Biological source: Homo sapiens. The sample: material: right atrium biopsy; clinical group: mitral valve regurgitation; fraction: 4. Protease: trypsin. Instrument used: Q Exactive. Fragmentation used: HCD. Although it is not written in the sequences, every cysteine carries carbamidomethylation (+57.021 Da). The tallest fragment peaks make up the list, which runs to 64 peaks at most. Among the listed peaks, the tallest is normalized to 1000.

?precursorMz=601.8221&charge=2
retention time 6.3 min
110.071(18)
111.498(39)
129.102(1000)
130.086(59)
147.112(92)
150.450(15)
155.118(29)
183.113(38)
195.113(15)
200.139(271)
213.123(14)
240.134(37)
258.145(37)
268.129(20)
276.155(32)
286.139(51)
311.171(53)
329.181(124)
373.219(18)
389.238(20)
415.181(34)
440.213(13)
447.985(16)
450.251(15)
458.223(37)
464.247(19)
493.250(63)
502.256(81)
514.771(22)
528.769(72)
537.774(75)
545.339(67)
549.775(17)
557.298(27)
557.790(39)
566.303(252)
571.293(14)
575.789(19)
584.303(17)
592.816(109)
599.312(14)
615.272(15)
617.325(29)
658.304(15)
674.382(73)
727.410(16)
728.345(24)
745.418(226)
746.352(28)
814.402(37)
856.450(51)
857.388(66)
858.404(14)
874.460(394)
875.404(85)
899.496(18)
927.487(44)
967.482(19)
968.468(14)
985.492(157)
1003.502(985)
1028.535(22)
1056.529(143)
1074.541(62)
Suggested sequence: AKEEAERLEK
Estimated confidence: high
Theoretical neutral mass: 1201.6303 Da
Explained intensity: 85%
Cleavages seen: 9 of 9
Protein match: Radixin (RDX, P35241)
Protein's organism: Homo sapiens
Stretches of unproven order: none
Assigned peaks:
110.071(18) <unknown>
111.498(39) <unknown>
129.102(1000) <y_1-H2O>
130.086(59) <y_1-NH3>
147.112(92) <y_1>
150.450(15) <unknown>
155.118(29) <unknown>
183.113(38) <b_2-NH3>
195.113(15) <unknown>
200.139(271) <b_2>
213.123(14) <unknown>
240.134(37) <unknown>
258.145(37) <y_2-H2O>
268.129(20) <unknown>
276.155(32) <y_2>
286.139(51) <unknown>
311.171(53) <b_3-H2O>
329.181(124) <b_3>
373.219(18) <unknown>
389.238(20) <y_3>
415.181(34) <unknown>
440.213(13) <b_4-H2O>
447.985(16) <unknown>
450.251(15) <unknown>
458.223(37) <b_4>
464.247(19) <b_8++>
493.250(63) <y_8-H2O++>
502.256(81) <y_8++>
514.771(22) <unknown>
528.769(72) <b_9++>
537.774(75) <unknown>
545.339(67) <y_4>
549.775(17) <unknown>
557.298(27) <y_9-H2O++>
557.790(39) <y_9-NH3++>
566.303(252) <y_9++>
571.293(14) <unknown>
575.789(19) <unknown>
584.303(17) <unknown>
592.816(109) <p-H2O++>
599.312(14) <unknown>
615.272(15) <unknown>
617.325(29) <unknown>
658.304(15) <b_6>
674.382(73) <y_5>
727.410(16) <y_6-H2O>
728.345(24) <unknown>
745.418(226) <y_6>
746.352(28) <unknown>
814.402(37) <b_7>
856.450(51) <y_7-H2O>
857.388(66) <unknown>
858.404(14) <unknown>
874.460(394) <y_7>
875.404(85) <unknown>
899.496(18) <a_8>
927.487(44) <b_8>
967.482(19) <unknown>
968.468(14) <unknown>
985.492(157) <y_8-H2O>
1003.502(985) <y_8>
1028.535(22) <a_9>
1056.529(143) <b_9>
1074.541(62) <unknown>